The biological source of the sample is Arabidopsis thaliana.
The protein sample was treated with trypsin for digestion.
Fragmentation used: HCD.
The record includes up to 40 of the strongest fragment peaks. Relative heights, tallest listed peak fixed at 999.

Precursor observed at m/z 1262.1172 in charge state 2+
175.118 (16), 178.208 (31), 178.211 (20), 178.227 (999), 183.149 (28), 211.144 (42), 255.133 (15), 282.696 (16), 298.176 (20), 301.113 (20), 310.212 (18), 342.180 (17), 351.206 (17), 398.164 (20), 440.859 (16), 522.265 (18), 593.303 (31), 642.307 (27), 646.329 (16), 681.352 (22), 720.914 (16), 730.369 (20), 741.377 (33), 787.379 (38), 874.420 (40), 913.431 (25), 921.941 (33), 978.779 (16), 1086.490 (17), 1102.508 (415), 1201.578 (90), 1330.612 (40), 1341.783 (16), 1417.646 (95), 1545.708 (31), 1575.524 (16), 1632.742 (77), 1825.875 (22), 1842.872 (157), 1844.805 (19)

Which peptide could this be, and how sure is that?
VANGEPLPLSQSEVPMSGHAFEAR (0.99)

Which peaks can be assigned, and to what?
175.118 → y1
522.265 → y4
593.303 → y5
730.369 → y6
787.379 → y7
874.420 → y8
1102.508 → y10
1201.578 → y11
1330.612 → y12
1417.646 → y13
1545.708 → y14
1632.742 → y15
1842.872 → y17
921.941 → y17^2+
342.180 → b4
681.352 → b7
1825.875 → y17-NH3
913.431 → y17-NH3^2+
183.149 → int. PL-CO
211.144 → int. PL
298.176 → int. PLS
301.113 → int. NGE
398.164 → int. NGEP
642.307 → int. PLSQSE

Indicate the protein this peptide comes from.
Methylcrotonoyl-CoA carboxylase subunit alpha, mitochondrial (MCCA, Q42523), residues 352 to 375; the same sequence is also encoded elsewhere (other genes: 2).

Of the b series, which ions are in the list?
b4 and b7.

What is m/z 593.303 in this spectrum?
m/z 593.303 represents y5, namely the last 5 residues (AFEAR), charge 1+.